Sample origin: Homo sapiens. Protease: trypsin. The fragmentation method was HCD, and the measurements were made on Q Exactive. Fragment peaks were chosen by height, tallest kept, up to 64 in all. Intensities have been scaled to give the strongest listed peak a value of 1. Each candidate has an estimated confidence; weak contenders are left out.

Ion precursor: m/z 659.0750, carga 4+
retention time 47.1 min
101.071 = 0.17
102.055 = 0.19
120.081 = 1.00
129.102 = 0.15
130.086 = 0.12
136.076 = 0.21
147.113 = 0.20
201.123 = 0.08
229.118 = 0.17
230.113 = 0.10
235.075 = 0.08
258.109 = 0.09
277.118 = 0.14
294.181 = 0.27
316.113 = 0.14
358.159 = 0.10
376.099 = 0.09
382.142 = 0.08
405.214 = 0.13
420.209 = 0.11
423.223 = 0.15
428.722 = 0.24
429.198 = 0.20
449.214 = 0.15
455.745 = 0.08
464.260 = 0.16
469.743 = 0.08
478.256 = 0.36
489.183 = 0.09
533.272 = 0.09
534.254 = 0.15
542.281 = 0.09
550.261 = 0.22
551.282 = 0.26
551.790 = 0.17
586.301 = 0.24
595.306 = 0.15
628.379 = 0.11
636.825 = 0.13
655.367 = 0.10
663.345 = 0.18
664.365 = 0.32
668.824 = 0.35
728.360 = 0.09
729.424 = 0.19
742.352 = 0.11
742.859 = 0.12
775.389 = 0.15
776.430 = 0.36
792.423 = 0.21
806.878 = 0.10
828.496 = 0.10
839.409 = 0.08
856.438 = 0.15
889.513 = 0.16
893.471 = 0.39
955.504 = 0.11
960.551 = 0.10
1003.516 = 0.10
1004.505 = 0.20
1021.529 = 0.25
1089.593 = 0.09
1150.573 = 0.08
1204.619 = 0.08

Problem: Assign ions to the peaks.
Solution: 147.113 -> y1; 294.181 -> y2; 423.223 -> y3; 551.282 -> y4; 664.365 -> y5; 792.423 -> y6; 893.471 -> y7; 1021.529 -> y8; 1150.573 -> y9; 655.367 -> b7; 856.438 -> b9; 428.722 -> b9^2+; 955.504 -> b10; 478.256 -> b10^2+; 551.790 -> b11^2+; 595.306 -> b12^2+; 668.824 -> b13^2+; 742.352 -> b14^2+; 806.878 -> b15^2+; 129.102 -> y1-H2O; 130.086 -> y1-NH3; 405.214 -> y3-H2O; 533.272 -> y4-H2O; 534.254 -> y4-NH3; 1003.516 -> y8-H2O; 1004.505 -> y8-NH3; 839.409 -> b9-NH3; 420.209 -> b9-NH3^2+; 469.743 -> b10-NH3^2+; 586.301 -> b12-H2O^2+; 230.113 -> internal QT; 235.075 -> internal SM(ox); 258.109 -> internal EQ; 277.118 -> internal FE; 382.142 -> internal FSM(ox); 101.071 -> immonium Q; 102.055 -> immonium E; 120.081 -> immonium F; 742.859 -> b14^2+ iso1

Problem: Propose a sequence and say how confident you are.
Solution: KRAGGANSNVFSM(ox)FEQTQIQEFK
Match probability: 0.99

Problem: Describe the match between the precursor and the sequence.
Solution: The calculated m/z comes out at 659.0749, for an error of +0.2 ppm.

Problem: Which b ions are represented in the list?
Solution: b7, b9, b10, b11, b12, b13, b14 and b15.

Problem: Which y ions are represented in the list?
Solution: y1, y2, y3, y4, y5, y6, y7, y8 and y9.